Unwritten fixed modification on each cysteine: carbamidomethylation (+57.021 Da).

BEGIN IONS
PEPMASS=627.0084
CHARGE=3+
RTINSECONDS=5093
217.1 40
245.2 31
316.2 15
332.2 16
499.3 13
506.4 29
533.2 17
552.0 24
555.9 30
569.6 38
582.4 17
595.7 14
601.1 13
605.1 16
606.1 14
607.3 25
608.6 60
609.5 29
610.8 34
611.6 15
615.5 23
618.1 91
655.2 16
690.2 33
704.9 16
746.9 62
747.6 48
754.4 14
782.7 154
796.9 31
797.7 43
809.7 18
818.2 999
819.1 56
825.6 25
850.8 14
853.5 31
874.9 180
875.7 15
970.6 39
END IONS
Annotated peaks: {"a2": 217.1, "b2": 245.2, "b12²⁺": 618.1, "y13²⁺": 690.2, "y14²⁺": 746.9, "y15²⁺": 782.7, "y16²⁺": 818.2, "y17²⁺": 874.9}
Peptide: MLAANYLSGAQNTLVGKK
Certainty: 90%
Modifications: none | Mass error: +0.0 ppm | Backbone bonds with an ion: 6 of 17 | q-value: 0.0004 | Protein: Methionyl-tRNA formyltransferase (fmt, A6QGB6) | Residues: 292-309 | Organism: Staphylococcus aureus | Observed mass: 1878.003 Da | Stretches of unproven order: Y6-N12, T13-K18

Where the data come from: The sample material stems from Staphylococcus aureus subsp. aureus str. Newman. The digestion used trypsin. Fragmentation was done with CID. Fragments were measured at unit resolution, so match them within 0.5 m/z.